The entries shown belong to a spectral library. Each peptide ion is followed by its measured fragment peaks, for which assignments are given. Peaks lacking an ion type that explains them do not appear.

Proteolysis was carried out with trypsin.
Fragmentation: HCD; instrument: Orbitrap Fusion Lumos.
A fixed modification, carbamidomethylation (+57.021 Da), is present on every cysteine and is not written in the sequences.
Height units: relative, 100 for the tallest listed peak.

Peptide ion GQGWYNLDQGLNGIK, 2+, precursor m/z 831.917
129.103: 85 = y1-H2O
130.087: 41 = y1-NH3
136.076: 100 = immonium Y
147.113: 68 = y1
159.092: 61 = immonium W
169.061: 46 = b2-NH3
186.088: 80 = b2
216.113: 32 = internal GW-CO
226.083: 21 = b3-NH3
243.109: 69 = b3
244.108: 58 = internal GW
317.219: 27 = y3
431.262: 55 = y4
601.369: 63 = y6
712.402: 39 = y7-NH3
729.427: 51 = y7
844.454: 94 = y8
957.540: 67 = y9
1054.558: 23 = y10-NH3
1071.583: 95 = y10
1234.644: 95 = y11
1477.749: 26 = y13
Certainty: confident, 99%

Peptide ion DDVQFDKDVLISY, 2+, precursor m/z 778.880
120.081: 53 = immonium F
136.076: 63 = immonium Y
173.129: 25 = internal IS-CO
182.081: 74 = y1
201.124: 32 = internal IS
228.135: 14 = internal VQ
231.062: 14 = b2
251.103: 18 = y2-H2O
269.113: 100 = y2
330.130: 21 = b3
458.190: 18 = b4
963.406: 64 = b8
1034.481: 12 = a9
1062.474: 76 = b9
1175.560: 40 = b10
Certainty: confident, 99%

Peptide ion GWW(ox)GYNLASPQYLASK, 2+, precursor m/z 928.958
136.076: 13 = immonium Y
234.145: 21 = y2
244.108: 14 = b2
305.183: 27 = y3
798.398: 89 = y14-H2O^2
806.442: 65 = y7
807.390: 36 = y14^2
875.384: 13 = b7-H2O
876.374: 16 = b7-NH3
893.394: 15 = b7
893.477: 100 = y8
919.949: 53 = prec-H2O^2
920.451: 86 = prec-NH3^2
947.407: 17 = b8-NH3
964.516: 93 = y9
1051.464: 16 = b9
1077.600: 41 = y10
1191.642: 51 = y11
1354.709: 18 = y12
1411.725: 32 = y13
Certainty: probable, 90%